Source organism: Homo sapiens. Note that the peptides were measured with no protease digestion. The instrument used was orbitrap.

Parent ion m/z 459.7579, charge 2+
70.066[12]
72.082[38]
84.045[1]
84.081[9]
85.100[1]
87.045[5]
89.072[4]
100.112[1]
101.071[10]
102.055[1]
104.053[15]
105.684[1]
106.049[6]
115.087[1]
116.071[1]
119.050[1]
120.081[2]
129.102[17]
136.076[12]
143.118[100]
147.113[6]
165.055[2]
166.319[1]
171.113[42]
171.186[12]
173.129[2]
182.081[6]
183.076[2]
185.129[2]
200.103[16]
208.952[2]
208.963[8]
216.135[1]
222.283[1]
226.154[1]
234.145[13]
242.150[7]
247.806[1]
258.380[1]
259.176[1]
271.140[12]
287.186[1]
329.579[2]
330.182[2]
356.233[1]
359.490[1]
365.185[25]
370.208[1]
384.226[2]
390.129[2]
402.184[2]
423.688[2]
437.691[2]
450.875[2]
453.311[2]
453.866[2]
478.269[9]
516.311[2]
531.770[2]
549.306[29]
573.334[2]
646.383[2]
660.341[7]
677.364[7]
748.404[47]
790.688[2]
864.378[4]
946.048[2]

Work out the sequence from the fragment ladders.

The neutral mass of the precursor (m/z 459.7579, 2+) is 917.501 Da.

Take water plus a proton (19.018) as the start and read the y series from the C-terminus:
y1 147.113: +128.095 = K
y2 234.145: +87.032 = S
y3 365.185: +131.040 = M
y4 478.269: +113.084 = L/I
y5 549.306: +71.037 = A
y6 677.364: +128.058 = Q
y7 748.404: +71.040 = A
From the end of the y ladder to the whole peptide (MH+): 170.10 = perhaps A + V, or G + L/I (order unknown)

The b ions, taken from the N-terminus, build up from a proton (1.007):
b2 171.113: +170.106 = perhaps A + V, or G + L/I (order unknown)
b3 242.150: +71.037 = A
b4 370.208: +128.058 = Q

Reading, N- to C-terminus: <gap 170.106>AQALMSK (unresolved stretches are given as masses). Leu and Ile weigh the same, so both are written L.

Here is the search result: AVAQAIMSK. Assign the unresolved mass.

170.106 = AV (calculated 170.106)
The peptide's calculated mass is 917.500 Da.

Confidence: 99%
Assignments:
* 143.118 = a2
* 748.404 = y7
* 171.113 = b2
* 72.082 = immonium V
* 549.306 = y5
* 365.185 = y3
* 129.102 = y1-18
* 200.103 = AQ internal
* 104.053 = immonium M
* 234.145 = y2
* 271.140 = AQA internal
* 101.071 = immonium Q
* 478.269 = y4
* 84.081 = immonium K-17
* 660.341 = y6-17
* 677.364 = y6
* 242.150 = b3
* 147.113 = y1
* 185.129 = AI internal
* 384.226 = AQAI internal
* 330.182 = y6-18^2
* 370.208 = b4
* 84.045 = immonium Q-17
* 216.135 = y2-18